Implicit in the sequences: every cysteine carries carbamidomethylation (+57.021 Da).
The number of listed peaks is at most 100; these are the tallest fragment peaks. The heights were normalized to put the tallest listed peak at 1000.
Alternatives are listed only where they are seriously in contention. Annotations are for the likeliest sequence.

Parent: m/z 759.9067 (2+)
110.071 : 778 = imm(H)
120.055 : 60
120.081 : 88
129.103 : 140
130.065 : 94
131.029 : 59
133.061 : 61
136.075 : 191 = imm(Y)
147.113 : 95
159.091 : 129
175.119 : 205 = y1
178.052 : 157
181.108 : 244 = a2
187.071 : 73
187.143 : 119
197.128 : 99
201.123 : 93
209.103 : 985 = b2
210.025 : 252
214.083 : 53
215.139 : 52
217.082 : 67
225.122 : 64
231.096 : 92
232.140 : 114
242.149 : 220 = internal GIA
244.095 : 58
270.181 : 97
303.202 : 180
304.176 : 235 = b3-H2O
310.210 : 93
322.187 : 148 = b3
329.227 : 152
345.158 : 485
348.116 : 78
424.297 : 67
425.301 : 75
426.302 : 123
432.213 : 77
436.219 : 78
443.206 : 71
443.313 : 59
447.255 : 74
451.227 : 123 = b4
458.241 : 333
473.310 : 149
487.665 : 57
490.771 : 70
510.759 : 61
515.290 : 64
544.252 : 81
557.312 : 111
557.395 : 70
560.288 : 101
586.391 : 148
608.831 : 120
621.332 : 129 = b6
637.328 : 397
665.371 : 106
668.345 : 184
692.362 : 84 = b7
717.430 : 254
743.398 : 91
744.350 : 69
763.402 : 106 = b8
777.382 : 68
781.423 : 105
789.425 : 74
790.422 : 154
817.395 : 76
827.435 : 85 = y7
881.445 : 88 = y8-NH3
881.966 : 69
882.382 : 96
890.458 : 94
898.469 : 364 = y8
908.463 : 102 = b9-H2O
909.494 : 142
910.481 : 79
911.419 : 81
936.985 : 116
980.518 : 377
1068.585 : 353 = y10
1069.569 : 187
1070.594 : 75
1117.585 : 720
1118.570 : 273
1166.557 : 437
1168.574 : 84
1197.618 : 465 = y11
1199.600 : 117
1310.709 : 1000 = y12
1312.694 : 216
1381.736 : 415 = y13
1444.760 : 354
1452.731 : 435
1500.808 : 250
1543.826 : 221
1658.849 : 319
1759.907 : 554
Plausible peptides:
- HALEGIAAYYAALR (0.99)
Mods: none
Theoretical neutral mass: 1517.7991 Da
Explained intensity: 35%
Precursor neutral mass: 1517.799 Da
Order not shown by the fragments: G5-I6, Y9-L13

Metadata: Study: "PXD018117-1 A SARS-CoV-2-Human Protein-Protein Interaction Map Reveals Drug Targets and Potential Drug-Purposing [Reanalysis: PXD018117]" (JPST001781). The enzyme used for digestion was trypsin. Measurements were performed with Q Exactive Plus as the instrument.